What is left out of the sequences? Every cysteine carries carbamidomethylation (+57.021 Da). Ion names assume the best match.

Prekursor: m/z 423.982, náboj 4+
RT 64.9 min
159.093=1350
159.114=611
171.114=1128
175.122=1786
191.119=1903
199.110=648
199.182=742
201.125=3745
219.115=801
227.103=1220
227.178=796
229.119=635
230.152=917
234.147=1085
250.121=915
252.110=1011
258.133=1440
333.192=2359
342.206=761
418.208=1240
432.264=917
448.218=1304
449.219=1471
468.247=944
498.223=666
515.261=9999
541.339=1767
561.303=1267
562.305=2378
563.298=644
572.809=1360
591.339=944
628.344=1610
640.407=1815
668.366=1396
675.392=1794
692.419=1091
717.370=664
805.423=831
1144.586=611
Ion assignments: a2 191.12 | b2 219.12 | y2 234.15 | y4 468.25 | y10²⁺ 572.81 | b6-H2O 628.34 | y6 668.37 | y7 805.42 | y10 1144.59
Peptide call: FATTKPEIHSLSFSK
Match confidence: 90%
Runners-up: none
PTMs: none
Formula: C78H121N19O23
Calculated monoisotopic mass: 1691.8883 Da
Matched intensity: 18%
Backbone bonds with an ion: 6 of 14
Measured neutral mass: 1691.899 Da

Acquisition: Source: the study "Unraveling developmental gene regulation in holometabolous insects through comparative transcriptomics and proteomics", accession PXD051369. Taxonomy: Bombyx mori. Sample details: material: whole animal; time: egg, freshly laid (white); stage: egg. Protease for the digest: trypsin. Which instrument and fragmentation? Orbitrap Exploris 480 and HCD.